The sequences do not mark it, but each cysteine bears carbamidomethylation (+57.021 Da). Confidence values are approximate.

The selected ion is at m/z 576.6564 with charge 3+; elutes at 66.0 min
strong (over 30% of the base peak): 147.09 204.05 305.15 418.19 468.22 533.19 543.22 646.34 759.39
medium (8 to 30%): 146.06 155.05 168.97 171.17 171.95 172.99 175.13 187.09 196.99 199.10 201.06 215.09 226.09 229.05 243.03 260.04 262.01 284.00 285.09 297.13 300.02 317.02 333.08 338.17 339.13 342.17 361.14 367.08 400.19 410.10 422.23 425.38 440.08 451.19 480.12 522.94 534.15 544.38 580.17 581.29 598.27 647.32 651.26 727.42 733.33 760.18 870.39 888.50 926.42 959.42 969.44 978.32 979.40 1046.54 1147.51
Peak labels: {"147.09": "y1", "204.05": "y2", "305.15": "y3", "418.19": "y4", "533.19": "y5", "646.34": "y6", "759.39": "y7", "888.50": "y8", "959.42": "y9", "1046.54": "y10", "1147.51": "y11", "243.03": "b2", "468.22": "b4", "581.29": "b5", "969.44": "b9", "598.27": "b11++", "187.09": "y2-NH3", "400.19": "y4-H2O", "226.09": "b2-NH3", "451.19": "b4-NH3", "215.09": "a2", "534.15": "y5 isotope", "647.32": "y6 isotope"}
Match: [Carbamyl]-KAPQLTSAELIDLTGK
Chance of being right: 90%
Mods: carbamylation on the N-terminus; Calculated mass: 1726.9465 Da; Error: +0.5 ppm; Explained intensity: 52%; Bonds covered: 13 of 15; Measured neutral mass: 1726.947 Da

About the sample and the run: Peptides were produced with trypsin as the protease. Spectra were acquired by HCD fragmentation. MS2 resolution: low (0.5 m/z tolerance).